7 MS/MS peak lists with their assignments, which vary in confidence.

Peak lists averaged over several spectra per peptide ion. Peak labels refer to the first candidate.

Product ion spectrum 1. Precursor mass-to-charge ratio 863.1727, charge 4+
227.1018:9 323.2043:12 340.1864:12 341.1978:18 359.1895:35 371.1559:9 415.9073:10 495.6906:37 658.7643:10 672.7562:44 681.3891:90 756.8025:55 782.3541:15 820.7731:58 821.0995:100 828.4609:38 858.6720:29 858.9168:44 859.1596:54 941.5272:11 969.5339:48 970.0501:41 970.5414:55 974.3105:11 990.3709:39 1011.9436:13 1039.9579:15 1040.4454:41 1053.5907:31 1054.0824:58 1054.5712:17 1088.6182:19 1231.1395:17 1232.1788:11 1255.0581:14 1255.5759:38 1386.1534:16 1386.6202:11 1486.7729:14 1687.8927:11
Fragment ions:
359.19 y3
681.39 y6
341.20 y6++
828.46 y7
941.53 y8
1088.62 y9
969.53 y18++
1053.59 y20++
820.77 y23+++
990.37 b8
495.69 b8++
672.76 b11++
756.80 b13++
1039.96 b19++
1255.06 b23++
858.67 precursor-H2O++++
858.92 precursor-NH3++++
227.10 internal PE
323.20 internal PPK
340.19 internal PEL
821.10 y23+++ 13C
859.16 precursor-NH3++++ 13C
970.05 y18++ 13C
970.54 y18++ 13C2
1054.08 y20++ 13C
1054.57 y20++ 13C2
1255.58 b23++ 13C
Call: SC[Carbamidomethyl]DKTHTC[Carbamidomethyl]PPC[Carbamidomethyl]PAPELLGGPSVFLFPPKPKD
Assignment confidence: fairly confident
Formula: C154H237N39O45S3; Matched intensity: 84%

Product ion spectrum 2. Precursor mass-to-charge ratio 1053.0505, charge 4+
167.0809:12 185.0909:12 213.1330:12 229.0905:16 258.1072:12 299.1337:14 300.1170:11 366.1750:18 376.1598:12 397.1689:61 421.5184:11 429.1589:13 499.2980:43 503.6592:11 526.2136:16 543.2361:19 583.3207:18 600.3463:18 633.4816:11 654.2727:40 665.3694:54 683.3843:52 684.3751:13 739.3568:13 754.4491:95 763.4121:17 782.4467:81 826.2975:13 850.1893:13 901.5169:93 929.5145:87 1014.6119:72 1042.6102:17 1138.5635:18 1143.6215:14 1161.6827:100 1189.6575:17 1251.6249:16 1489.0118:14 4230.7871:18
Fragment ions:
600.35 y5
763.41 y6
1138.56 y9
1251.62 y10
499.30 b5
683.38 b7
782.45 b8
929.51 b9
1042.61 b10
1189.66 b11
583.32 y5-NH3
665.37 b7-H2O
754.45 a8
901.52 a9
1014.61 a10
1161.68 a11
300.12 internal PSD
376.16 internal NNF
397.17 internal PPSD
429.16 internal PSDE
526.21 internal PPSDE
654.27 internal PPSDEQ
Call: RTVAAPSVFIFPPSDEQLKSGTASVVC[Carbamidomethyl]LLNNFYPREAK
Assignment confidence: fairly confident
Formula: C190H298N50O56S; Matched intensity: 79%

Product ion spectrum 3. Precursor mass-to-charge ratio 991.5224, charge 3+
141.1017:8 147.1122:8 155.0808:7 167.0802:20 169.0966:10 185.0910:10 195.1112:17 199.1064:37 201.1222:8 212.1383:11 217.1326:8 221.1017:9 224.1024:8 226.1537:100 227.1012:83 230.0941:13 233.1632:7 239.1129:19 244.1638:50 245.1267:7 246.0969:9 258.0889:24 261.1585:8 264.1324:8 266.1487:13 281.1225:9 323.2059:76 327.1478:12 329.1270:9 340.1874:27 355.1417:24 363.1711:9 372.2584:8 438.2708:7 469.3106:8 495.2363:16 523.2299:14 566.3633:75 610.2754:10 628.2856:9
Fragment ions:
147.11 y1
244.16 y2
372.26 y3
469.31 y4
566.36 y5
628.29 b5
363.17 b6++
226.15 y2-H2O
212.14 b2-H2O
610.28 b5-H2O
266.15 internal PAP
323.21 internal PPK
329.13 internal C[Carbamidomethyl]PA
340.19 internal PEL
355.14 internal C[Carbamidomethyl]PP
523.23 internal PPC[Carbamidomethyl]PA
Call: KTHTC[Carbamidomethyl]PPC[Carbamidomethyl]PAPELLGGPSVFLFPPKPK
Assignment confidence: fairly confident
Formula: C138H214N34O35S2; Matched intensity: 55%

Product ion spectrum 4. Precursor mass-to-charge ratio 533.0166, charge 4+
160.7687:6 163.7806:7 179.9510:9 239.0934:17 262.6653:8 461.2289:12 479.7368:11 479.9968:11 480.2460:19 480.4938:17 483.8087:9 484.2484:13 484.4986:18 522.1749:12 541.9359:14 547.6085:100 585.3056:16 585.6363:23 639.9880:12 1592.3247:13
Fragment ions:
585.31 y15+++
480.00 y16++++
547.61 b14+++
480.25 y16++++ 13C
480.49 y16++++ 13C2
585.64 y15+++ 13C
Call: Q[Gln->pyro-Glu]TYIC[Carbamidomethyl]NVNHKPSNTKVDK
Assignment confidence: tentative

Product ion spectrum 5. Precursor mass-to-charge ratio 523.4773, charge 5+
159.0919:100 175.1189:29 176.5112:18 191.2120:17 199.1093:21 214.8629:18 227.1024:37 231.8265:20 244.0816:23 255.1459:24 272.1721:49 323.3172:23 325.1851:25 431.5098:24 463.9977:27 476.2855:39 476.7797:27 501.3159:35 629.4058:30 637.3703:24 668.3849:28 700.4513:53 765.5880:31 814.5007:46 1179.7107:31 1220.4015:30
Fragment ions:
175.12 y1
272.17 y2
501.32 y4
629.41 y5
700.45 y6
814.50 y7
476.29 y8++
668.38 y12++
227.10 b2
255.15 y2-NH3
199.11 a2
159.09 imm(W)
476.78 y8++ 13C
Call: PEVKFNWYVDGVEVHNAKTKPR
Assignment confidence: fairly confident
Formula: C120H181N33O33; Matched intensity: 62%

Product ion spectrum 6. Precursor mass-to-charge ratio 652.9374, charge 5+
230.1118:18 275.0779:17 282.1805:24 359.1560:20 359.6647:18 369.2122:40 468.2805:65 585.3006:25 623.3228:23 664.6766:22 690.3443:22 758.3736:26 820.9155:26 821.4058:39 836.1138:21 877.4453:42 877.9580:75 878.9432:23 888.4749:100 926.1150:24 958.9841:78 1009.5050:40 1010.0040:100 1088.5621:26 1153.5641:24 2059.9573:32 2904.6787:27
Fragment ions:
888.47 y8
820.92 y14++
877.45 y15++
585.30 y15+++
958.98 y16++
1009.51 y17++
369.21 b4-H2O
468.28 b5-H2O
230.11 internal TQ
275.08 internal C[Carbamidomethyl]N
359.16 internal PSSS
821.41 y14++ 13C
877.96 y15++ 13C
Call: SVVTVPSSSLGTQTYIC[Carbamidomethyl]NVNHKPSNTKVDK
Assignment confidence: tentative

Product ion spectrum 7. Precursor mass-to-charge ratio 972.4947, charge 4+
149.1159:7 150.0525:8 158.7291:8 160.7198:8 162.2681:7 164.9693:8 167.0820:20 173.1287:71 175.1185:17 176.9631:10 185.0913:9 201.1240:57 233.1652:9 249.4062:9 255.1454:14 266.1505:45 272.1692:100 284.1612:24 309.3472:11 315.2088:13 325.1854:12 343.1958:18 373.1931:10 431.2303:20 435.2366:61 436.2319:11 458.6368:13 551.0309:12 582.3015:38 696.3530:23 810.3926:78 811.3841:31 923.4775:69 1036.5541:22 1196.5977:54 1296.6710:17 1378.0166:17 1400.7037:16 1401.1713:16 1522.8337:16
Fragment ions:
175.12 y1
435.24 y3
582.30 y4
696.35 y5
810.39 y6
923.48 y7
1036.55 y8
1196.60 y9
201.12 b2
272.17 b3
343.20 b4
1296.67 b24++
255.15 y2-NH3
325.19 b4-H2O
173.13 a2
315.21 a4
167.08 internal PS-H2O
185.09 internal PS
266.15 internal PSV-H2O
284.16 internal PSV
373.19 internal VC[Carbamidomethyl]L
431.23 internal PSVF
811.38 y6 13C
Call: TVAAPSVFIFPPSDEQLK[Hex]SGTASVVC[Carbamidomethyl]LLNNFYPR
Assignment confidence: fairly confident
Formula: C176H272N42O55S; Matched intensity: 81%

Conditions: The fragments were produced by HCD.